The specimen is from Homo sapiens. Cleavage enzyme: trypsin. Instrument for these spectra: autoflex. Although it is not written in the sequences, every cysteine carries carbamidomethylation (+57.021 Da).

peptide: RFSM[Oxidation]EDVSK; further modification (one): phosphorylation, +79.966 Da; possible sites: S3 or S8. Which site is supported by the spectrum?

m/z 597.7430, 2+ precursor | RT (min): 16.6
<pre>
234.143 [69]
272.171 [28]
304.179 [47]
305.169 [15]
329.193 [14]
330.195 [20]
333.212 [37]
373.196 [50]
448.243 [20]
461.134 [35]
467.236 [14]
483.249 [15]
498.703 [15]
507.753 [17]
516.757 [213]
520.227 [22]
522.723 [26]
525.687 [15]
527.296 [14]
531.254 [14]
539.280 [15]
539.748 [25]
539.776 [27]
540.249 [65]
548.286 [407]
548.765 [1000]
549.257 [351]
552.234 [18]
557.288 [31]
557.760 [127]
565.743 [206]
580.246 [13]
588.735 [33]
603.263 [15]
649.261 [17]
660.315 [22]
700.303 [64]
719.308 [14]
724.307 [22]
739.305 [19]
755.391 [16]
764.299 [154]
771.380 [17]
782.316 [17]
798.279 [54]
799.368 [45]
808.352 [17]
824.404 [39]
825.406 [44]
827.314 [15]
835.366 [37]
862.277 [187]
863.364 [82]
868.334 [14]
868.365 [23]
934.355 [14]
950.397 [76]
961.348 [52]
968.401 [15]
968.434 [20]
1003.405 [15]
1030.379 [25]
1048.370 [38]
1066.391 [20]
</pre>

Ion(s) y2 at 234.143, b6 at 862.277 and b7 at 961.348: match for S3, no match for S8. The site turns out to be S3: RFS[Phospho]M[Oxidation]EDVSK.

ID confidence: near certain, 99%
Explained peaks:
y2	234.14
b2	304.18
y3	333.21
b3-H3PO4	373.20
y4	448.24
b4-H3PO4	520.23
precursor-H3PO4^2+	548.77
precursor-CH4SO^2+	565.74
precursor-H2O^2+	588.74
y6-CH4SO	660.32
y6	724.31
b6-H3PO4	764.30
b6-CH4SO	798.28
y7-CH4SO	827.31
b6	862.28
b7-H3PO4	863.36
b8-H3PO4	950.40
b7	961.35
b8-H2O	1030.38
b8	1048.37